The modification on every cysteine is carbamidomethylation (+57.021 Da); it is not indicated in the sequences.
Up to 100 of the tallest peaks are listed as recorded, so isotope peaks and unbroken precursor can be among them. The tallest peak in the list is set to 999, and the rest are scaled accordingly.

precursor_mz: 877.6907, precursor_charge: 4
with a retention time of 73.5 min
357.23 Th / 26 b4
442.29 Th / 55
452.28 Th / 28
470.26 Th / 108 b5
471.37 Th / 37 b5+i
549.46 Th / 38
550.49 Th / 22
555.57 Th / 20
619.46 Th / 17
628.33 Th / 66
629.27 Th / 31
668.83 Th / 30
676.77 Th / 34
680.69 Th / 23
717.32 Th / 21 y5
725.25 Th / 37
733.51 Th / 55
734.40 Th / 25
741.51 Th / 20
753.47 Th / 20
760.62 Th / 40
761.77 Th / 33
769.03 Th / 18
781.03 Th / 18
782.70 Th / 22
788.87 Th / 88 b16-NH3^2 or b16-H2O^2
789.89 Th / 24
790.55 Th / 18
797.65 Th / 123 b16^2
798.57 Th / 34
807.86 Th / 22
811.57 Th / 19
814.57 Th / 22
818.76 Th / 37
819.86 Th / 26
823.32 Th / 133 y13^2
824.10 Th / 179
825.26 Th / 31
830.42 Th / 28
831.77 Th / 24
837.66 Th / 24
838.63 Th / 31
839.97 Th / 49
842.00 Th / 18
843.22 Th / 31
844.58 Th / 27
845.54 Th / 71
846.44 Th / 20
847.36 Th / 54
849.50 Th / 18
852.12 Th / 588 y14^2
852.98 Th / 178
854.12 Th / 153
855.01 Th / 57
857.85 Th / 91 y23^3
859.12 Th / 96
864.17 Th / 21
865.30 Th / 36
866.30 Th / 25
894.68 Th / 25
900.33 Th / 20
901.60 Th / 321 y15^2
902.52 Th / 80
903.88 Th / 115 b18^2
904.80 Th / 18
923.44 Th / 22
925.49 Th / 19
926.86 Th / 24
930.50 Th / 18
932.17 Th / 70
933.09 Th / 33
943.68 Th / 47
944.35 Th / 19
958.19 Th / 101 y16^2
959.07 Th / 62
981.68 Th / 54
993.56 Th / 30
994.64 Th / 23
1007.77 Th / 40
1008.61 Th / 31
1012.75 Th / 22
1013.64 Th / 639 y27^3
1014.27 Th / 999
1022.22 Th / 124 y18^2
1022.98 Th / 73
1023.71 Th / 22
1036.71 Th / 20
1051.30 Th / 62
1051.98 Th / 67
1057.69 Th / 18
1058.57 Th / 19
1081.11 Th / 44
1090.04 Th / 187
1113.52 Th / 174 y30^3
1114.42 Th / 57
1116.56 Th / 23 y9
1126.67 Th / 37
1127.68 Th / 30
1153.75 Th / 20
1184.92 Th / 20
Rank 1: GLADLPIEEGRENAGALVGPMWDQDGVHEIYR, probability 0.99
Molecular formula: C153H235N43O50S
Share of listed intensity explained: 38%
Bond coverage: 11 of 31
Stretches of unproven order: G1-L2, A3-D4, P6-E9, G10-A14, G15-A16, P20-D23, Q24-V27, H28-R32

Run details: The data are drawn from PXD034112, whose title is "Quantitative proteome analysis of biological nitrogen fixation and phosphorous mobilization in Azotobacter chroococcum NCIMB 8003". Conditions of this sample: organism: Azotobacter chroococcum; strain: NCIMB 8003; material: cells. The proteins had been digested by trypsin. Fragmentation by CID; spectra measured on Orbitrap Fusion. Fragment masses are of low resolution, good to about 0.5 m/z.